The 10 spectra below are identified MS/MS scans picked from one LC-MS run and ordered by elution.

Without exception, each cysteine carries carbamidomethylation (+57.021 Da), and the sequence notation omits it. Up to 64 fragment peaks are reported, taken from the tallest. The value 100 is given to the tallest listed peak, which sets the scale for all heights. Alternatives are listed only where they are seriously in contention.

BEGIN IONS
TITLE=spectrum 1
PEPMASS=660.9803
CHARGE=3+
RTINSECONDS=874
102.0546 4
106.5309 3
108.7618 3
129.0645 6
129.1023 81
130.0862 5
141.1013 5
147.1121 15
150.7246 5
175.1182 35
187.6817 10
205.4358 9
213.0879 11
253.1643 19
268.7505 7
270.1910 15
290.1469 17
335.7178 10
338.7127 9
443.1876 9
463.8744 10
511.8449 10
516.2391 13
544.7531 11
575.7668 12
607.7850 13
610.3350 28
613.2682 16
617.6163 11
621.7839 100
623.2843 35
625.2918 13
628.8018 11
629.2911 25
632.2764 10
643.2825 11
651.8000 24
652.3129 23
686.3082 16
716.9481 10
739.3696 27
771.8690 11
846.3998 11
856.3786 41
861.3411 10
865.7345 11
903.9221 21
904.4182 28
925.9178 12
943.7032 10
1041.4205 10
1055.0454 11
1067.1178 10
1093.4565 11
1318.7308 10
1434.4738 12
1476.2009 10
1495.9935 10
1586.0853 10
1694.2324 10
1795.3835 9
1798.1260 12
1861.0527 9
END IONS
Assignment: LRPQDEPRQGCQPEDR [good]
Calculated mass: 1979.9232 Da
Mass error: -2.1 ppm
Fragment ions:
621.7839 y10²⁺
856.3786 y14²⁺
175.1182 y1
623.2843 y15³⁺
610.3350 b5
904.4182 b15²⁺ isotope
739.3696 b6
903.9221 b15²⁺
253.1643 b2-NH3
290.1469 y2
613.2682 y10-NH3²⁺
686.3082 y11²⁺
270.1910 b2
516.2391 y4
925.9178 y15-NH3²⁺
846.3998 b14²⁺
861.3411 y7
102.0546 imm E

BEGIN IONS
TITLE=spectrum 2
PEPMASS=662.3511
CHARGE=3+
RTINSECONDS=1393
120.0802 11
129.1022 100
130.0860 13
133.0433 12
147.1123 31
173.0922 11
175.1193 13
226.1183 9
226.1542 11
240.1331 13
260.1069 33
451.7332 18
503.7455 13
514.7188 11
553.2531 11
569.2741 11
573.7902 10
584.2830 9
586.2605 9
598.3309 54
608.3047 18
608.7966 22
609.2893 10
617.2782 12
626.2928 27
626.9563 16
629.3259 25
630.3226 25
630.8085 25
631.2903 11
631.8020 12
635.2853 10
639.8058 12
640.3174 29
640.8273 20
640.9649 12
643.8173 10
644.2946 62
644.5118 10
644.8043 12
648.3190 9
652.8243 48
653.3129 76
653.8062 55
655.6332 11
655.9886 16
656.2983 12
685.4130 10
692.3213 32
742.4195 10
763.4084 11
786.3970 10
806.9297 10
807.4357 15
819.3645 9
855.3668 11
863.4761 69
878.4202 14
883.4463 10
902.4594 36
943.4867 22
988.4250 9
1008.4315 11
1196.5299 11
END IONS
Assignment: VCLEDKPIKPLPCCKK [good]
Calculated mass: 1984.0308 Da
Mass error: +0.3 ppm
Fragment ions:
129.1022 y1-H2O
863.4761 y14²⁺
902.4594 y7
260.1069 b2
692.3213 y5
147.1123 y1
629.3259 y15³⁺
943.4867 y15²⁺
451.7332 y7²⁺
807.4357 y13²⁺ isotope
130.0860 y1-NH3
133.0433 imm C(cam)
806.9297 y13²⁺
742.4195 y12²⁺

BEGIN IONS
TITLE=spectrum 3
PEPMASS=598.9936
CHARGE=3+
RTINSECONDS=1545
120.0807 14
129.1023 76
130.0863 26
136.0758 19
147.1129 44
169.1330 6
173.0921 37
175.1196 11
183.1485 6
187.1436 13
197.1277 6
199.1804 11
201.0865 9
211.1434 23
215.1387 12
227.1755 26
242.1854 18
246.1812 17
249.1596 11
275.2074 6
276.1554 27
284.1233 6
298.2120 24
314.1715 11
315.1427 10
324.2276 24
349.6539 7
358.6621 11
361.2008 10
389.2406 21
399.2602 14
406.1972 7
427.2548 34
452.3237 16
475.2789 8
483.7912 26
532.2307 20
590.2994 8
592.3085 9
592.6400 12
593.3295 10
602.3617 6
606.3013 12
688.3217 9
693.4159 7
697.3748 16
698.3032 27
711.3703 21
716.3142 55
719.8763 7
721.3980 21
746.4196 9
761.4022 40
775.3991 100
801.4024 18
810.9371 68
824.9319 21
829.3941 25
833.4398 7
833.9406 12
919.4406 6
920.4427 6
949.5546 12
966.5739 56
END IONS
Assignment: ARCGSPSLPERPLQVK [firm]
Calculated mass: 1793.9570 Da
Mass error: +1.1 ppm
Fragment ions:
775.3991 b14²⁺
129.1023 y1-H2O
966.5739 y8
716.3142 b7
147.1129 y1
698.3032 b7-H2O
483.7912 y8²⁺
130.0863 y1-NH3
829.3941 b8
721.3980 internal PERPLQ
711.3703 b13²⁺
824.9319 b15²⁺
532.2307 b5
801.4024 a8
246.1812 y2
606.3013 b11²⁺
949.5546 y8-NH3
358.6621 b7²⁺
315.1427 b6²⁺
688.3217 a7
475.2789 y8-NH3²⁺
349.6539 b7-H2O²⁺
406.1972 b8-H2O²⁺

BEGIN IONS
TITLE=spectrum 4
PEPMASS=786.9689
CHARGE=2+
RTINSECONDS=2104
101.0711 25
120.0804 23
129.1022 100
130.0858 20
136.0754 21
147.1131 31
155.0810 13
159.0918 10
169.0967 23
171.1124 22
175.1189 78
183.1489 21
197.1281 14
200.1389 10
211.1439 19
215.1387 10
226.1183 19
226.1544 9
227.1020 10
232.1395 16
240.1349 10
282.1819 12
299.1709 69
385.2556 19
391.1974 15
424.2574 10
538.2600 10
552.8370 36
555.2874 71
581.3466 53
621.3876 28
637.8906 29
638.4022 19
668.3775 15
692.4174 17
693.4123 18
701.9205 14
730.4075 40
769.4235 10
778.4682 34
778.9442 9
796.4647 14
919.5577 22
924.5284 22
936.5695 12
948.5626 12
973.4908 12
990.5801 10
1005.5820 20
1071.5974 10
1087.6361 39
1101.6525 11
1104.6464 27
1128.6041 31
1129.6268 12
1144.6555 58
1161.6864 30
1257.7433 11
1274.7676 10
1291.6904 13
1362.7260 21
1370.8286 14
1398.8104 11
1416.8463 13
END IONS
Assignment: LGQLGPAGGLAPRPLR [firm]
Calculated mass: 1571.9260 Da
Mass error: -1.7 ppm
Fragment ions:
175.1189 y1
299.1709 b3
1144.6555 y12-NH3
581.3466 y12²⁺
1087.6361 y11-NH3
552.8370 y11²⁺
778.4682 parent-NH3²⁺
1161.6864 y12
637.8906 y13²⁺
621.3876 y5-NH3
1104.6464 y11
101.0711 imm Q
169.0967 internal PA
919.5577 y9-NH3
171.1124 b2
183.1489 internal PL-CO
638.4022 y5
226.1183 internal GPA
385.2556 y3
211.1439 internal PL
693.4123 y14-NH3²⁺
692.4174 y6-NH3
701.9205 y14²⁺
1370.8286 a15
155.0810 internal GP
282.1819 internal LAP
936.5695 y9
1257.7433 y13-NH3
1398.8104 b15
990.5801 y10-NH3
1274.7676 y13

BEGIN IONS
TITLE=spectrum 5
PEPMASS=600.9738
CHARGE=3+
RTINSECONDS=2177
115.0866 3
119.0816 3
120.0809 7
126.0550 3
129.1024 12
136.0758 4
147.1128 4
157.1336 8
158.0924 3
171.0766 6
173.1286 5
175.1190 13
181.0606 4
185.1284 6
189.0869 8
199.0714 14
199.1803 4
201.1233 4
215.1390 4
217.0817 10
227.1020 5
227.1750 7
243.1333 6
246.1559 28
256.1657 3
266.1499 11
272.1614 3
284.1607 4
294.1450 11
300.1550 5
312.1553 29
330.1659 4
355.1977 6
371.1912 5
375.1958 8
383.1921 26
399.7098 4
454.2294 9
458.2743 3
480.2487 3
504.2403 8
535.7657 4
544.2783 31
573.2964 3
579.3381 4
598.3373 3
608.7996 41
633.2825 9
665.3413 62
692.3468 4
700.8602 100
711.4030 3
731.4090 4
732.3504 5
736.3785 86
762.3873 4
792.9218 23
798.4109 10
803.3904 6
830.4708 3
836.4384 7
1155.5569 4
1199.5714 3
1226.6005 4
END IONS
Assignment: ESLAAIEQRAVEEEAR [firm]
Calculated mass: 1799.9014 Da
Mass error: -1.0 ppm
Fragment ions:
700.8602 y12²⁺
736.3785 y13²⁺
665.3413 y11²⁺
608.7996 y10²⁺
544.2783 y9²⁺
312.1553 b3-H2O
246.1559 y2
383.1921 b4-H2O
792.9218 y14²⁺
199.0714 b2-H2O
175.1190 y1
217.0817 b2
454.2294 b5-H2O
633.2825 y5
157.1336 internal LA-CO
375.1958 y3
504.2403 y4
189.0869 a2
836.4384 y15²⁺
803.3904 y7
243.1333 internal IE
185.1284 internal LA
173.1286 internal SL-CO
732.3504 y6
371.1912 internal IEQ
300.1550 internal AVE
330.1659 b3
215.1390 internal IE-CO
535.7657 y9-NH3²⁺
692.3468 y12-NH3²⁺
201.1233 internal SL
256.1657 internal LAA
480.2487 y8²⁺
1199.5714 y10-NH3
158.0924 y1-NH3
272.1614 internal SLA

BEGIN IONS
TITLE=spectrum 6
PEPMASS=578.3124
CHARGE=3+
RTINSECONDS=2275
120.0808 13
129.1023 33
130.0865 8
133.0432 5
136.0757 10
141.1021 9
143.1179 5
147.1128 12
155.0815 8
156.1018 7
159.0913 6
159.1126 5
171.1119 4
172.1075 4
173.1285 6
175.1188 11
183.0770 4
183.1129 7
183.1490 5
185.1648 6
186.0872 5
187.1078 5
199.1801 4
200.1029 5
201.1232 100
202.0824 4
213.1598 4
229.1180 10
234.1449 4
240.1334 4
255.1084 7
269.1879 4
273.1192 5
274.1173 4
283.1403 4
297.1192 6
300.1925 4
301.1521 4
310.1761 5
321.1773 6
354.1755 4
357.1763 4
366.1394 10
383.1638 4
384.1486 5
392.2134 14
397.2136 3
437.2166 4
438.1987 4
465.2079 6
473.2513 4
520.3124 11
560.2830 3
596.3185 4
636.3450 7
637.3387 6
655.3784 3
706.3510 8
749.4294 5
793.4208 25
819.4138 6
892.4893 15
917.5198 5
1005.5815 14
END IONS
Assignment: DIQANSVLVSWKASSK [firm]
Calculated mass: 1731.9155 Da
Mass error: -0.1 ppm
Fragment ions:
201.1232 a2
129.1023 y1-H2O
793.4208 y7
892.4893 y8
392.2134 y4
1005.5815 y9
147.1128 y1
520.3124 y5
229.1180 b2
130.0865 y1-NH3
255.1084 internal ANS-H2O
159.0913 imm W
185.1648 internal VL-CO
321.1773 y3
273.1192 internal ANS
200.1029 internal QA
186.0872 internal AN
159.1126 internal SV-CO
187.1078 internal SV
301.1521 internal NSV
473.2513 internal SWKA
172.1075 internal QA-CO
202.0824 internal NS
274.1173 internal SW
283.1403 internal NSV-H2O
357.1763 b3
234.1449 y2
300.1925 internal SVL
213.1598 internal VL
397.2136 y7²⁺

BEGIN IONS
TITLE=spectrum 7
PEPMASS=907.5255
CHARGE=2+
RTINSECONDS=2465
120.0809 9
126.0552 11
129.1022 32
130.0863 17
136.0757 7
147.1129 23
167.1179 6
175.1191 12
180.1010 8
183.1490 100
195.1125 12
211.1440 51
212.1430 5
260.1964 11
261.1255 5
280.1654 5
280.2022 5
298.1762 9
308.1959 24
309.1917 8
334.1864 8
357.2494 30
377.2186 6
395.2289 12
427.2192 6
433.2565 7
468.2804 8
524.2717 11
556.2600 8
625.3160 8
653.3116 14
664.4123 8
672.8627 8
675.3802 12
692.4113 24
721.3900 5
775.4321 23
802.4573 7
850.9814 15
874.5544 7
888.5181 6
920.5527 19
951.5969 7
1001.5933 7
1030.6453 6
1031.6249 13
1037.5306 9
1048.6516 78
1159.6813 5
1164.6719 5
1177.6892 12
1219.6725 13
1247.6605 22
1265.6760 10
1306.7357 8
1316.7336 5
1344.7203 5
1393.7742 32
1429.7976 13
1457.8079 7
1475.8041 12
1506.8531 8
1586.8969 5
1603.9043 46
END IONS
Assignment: LPPISEEPPRVLEPLK [firm]
Calculated mass: 1813.0349 Da
Mass error: +0.8 ppm
Fragment ions:
183.1490 a2
1048.6516 y9
211.1440 b2
1603.9043 y14
129.1022 y1-H2O
1393.7742 y12
357.2494 y3
308.1959 b3
692.4113 internal PPRVLE
147.1129 y1
130.0863 y1-NH3
850.9814 y15²⁺
653.3116 internal PPISEE
1429.7976 a13
1031.6249 y9-NH3
1177.6892 y10
195.1125 internal PP
395.2289 internal PPIS
524.2717 internal PPISE
260.1964 y2
298.1762 internal PIS
556.2600 internal PISEE
1506.8531 y13
1306.7357 y11
468.2804 y4-H2O
951.5969 y8
802.4573 y14²⁺
1457.8079 b13
167.1179 internal PP-CO
1030.6453 y9-H2O
427.2192 internal PISE
280.1654 internal PIS-H2O
280.2022 a3
1159.6813 y10-H2O

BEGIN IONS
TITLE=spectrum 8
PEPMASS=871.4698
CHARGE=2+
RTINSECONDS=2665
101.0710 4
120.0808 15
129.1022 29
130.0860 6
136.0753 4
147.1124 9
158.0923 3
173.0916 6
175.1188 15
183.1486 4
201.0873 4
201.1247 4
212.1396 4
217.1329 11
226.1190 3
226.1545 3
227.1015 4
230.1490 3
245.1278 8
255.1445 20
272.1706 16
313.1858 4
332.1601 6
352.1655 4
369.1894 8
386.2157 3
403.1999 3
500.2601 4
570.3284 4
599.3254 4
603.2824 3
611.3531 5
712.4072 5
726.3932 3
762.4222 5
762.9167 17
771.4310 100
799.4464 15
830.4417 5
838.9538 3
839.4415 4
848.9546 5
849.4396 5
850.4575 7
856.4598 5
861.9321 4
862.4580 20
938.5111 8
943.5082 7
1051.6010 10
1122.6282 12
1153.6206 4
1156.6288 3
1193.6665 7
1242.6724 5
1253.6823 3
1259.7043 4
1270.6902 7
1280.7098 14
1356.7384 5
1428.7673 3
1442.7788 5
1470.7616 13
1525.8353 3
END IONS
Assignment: AEPFSAALRSLVNNPR [firm]
Calculated mass: 1740.9271 Da
Mass error: -1.2 ppm
Fragment ions:
771.4310 y14²⁺
862.4580 parent-H2O²⁺
255.1445 y2-NH3
762.9167 y14-NH3²⁺
272.1706 y2
799.4464 y7
120.0808 imm F
175.1188 y1
1280.7098 y12-NH3
1470.7616 b14
1122.6282 y10-NH3
217.1329 internal PF-CO
1051.6010 y9-NH3
938.5111 y8-NH3
369.1894 y3-NH3
245.1278 internal PF
1193.6665 y11-NH3
943.5082 b9
173.0916 a2
332.1601 internal PFS
762.4222 y14-H2O²⁺
712.4072 y6
1242.6724 b12
1442.7788 a14
1356.7384 b13
201.0873 b2
500.2601 y4
201.1247 internal SL
227.1015 internal EP
570.3284 y10²⁺
599.3254 y5
158.0923 y1-NH3
403.1999 internal PFSA
603.2824 b6
386.2157 y3

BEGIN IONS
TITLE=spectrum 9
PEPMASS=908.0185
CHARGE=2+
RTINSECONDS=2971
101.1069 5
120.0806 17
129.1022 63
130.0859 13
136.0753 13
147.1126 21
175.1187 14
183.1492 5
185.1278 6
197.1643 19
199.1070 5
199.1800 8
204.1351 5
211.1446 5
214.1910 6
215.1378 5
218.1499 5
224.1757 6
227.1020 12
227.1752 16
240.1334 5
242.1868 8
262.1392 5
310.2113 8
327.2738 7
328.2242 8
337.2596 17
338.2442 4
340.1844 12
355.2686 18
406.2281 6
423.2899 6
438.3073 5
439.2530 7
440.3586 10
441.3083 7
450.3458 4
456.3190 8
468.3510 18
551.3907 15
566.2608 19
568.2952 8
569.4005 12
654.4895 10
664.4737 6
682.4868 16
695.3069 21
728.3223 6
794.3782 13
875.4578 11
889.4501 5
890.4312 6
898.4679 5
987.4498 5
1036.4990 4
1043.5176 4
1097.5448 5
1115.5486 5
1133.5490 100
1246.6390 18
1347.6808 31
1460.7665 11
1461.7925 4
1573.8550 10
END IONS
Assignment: KLLITLPELVECTSAK [firm]
Calculated mass: 1814.0223 Da
Mass error: +0.1 ppm
Fragment ions:
1133.5490 y10
129.1022 y1-H2O
1347.6808 y12
147.1126 y1
695.3069 y6
566.2608 y5
355.2686 b3
1246.6390 y11
468.3510 b4
337.2596 b3-H2O
227.1752 internal LL
682.4868 b6
551.3907 b5-H2O
130.0859 y1-NH3
794.3782 y7
227.1020 internal PE
569.4005 b5
340.1844 internal LPE
1460.7665 y13
440.3586 a4
654.4895 a6
1573.8550 y14
568.2952 internal PELVE
242.1868 b2
199.1800 internal LL-CO
328.2242 internal LIT
310.2113 internal LIT-H2O
439.2530 internal PELV
327.2738 a3
441.3083 internal LLIT
664.4737 b6-H2O
406.2281 y4
890.4312 y8-NH3
214.1910 a2
224.1757 b2-H2O
215.1378 internal IT
199.1070 internal PE-CO
101.1069 a1
1115.5486 y10-H2O
183.1492 internal LP-CO
218.1499 y2
889.4501 y8-H2O
211.1446 internal LP
450.3458 b4-H2O
338.2442 b3-NH3
1036.4990 y9

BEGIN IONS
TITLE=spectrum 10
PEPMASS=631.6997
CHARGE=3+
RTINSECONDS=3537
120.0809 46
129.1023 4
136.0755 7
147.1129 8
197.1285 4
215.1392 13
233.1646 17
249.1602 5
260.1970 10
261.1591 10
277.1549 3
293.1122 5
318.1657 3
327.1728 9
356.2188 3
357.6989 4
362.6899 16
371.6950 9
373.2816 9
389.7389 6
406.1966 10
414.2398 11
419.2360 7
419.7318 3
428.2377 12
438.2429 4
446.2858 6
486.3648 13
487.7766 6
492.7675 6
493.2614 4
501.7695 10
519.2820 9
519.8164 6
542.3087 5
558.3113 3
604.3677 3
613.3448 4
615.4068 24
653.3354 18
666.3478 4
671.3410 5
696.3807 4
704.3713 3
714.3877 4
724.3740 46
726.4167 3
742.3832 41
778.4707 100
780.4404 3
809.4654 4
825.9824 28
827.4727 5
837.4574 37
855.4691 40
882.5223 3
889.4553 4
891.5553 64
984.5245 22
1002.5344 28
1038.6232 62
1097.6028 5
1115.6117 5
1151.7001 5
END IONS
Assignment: ELGRSQALFLYELLLK [firm]
Calculated mass: 1892.0771 Da
Mass error: +0.1 ppm
Fragment ions:
778.4707 y6
891.5553 y7
1038.6232 y8
724.3740 b7-H2O
120.0809 imm F
742.3832 b7
855.4691 b8
837.4574 b8-H2O
1002.5344 b9
825.9824 y14²⁺
615.4068 y5
984.5245 b9-H2O
653.3354 b6-H2O
233.1646 internal LF-CO
362.6899 b7-H2O²⁺
486.3648 y4
215.1392 a2
428.2377 b8²⁺
406.1966 internal LYE
260.1970 y2
261.1591 internal LF
501.7695 b9²⁺
373.2816 y3
327.1728 b6-H2O²⁺
519.2820 internal LYEL
371.6950 b7²⁺
147.1129 y1
136.0755 imm Y
419.2360 b8-H2O²⁺
389.7389 y6²⁺
492.7675 b9-H2O²⁺
446.2858 y7²⁺
519.8164 y8²⁺
1151.7001 y9
293.1122 internal YE
1115.6117 b10
1097.6028 b10-H2O
827.4727 a8
671.3410 b6
249.1602 internal LY-CO
129.1023 y1-H2O
438.2429 b4-H2O
493.2614 b9-NH3²⁺
714.3877 a7
558.3113 b10²⁺
704.3713 b12²⁺
277.1549 internal LY
882.5223 y15²⁺
356.2188 internal ELL

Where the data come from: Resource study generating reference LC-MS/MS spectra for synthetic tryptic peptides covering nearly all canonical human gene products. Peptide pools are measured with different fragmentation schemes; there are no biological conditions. Recorded for this sample: run type: standard. The technique used to fragment the peptides was HCD. No biological sample was used; the peptides were synthesised.